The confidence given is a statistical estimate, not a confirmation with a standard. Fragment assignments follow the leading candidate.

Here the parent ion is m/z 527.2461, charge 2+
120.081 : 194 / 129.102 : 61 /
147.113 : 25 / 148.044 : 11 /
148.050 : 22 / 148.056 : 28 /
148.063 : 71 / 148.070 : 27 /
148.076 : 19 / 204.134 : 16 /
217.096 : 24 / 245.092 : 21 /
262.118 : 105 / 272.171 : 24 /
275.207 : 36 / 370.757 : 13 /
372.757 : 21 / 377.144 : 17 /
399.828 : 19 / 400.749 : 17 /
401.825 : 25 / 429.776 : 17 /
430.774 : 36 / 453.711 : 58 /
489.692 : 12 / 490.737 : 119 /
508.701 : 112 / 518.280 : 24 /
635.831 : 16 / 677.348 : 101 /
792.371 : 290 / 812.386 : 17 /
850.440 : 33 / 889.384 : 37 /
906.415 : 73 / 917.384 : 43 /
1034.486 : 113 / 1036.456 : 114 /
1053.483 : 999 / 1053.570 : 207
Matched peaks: 147.113 [y_1]; 275.207 [y_2]; 677.348 [y_6]; 792.371 [y_7]; 906.415 [y_8]; 453.711 [y_8²⁺]; 262.118 [b_2]; 377.144 [b_3]; 129.102 [y_1-H2O]; 245.092 [b_2-NH3]; 1053.483 [precursor]; 120.081 [imm. F]
Proposed peptide: FNDGTDEKK
Estimated confidence: very strong, 99%
Modifications: none
Calculated mass: 1052.4775 Da
Intensity explained: 62%
Backbone bonds with an ion: 5 of 8
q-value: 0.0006
Organism: Mus musculus

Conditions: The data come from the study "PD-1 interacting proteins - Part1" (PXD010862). This sample is of Mus musculus origin. The sample: material: CD4+ effector T cells; extract: Strep-Tactin affinity purification of PD-1 complexes. The protein sample was treated with trypsin for digestion. Measured on Orbitrap Fusion Lumos. Where isotope peaks gave a fragment's charge, it was converted to its singly charged m/z.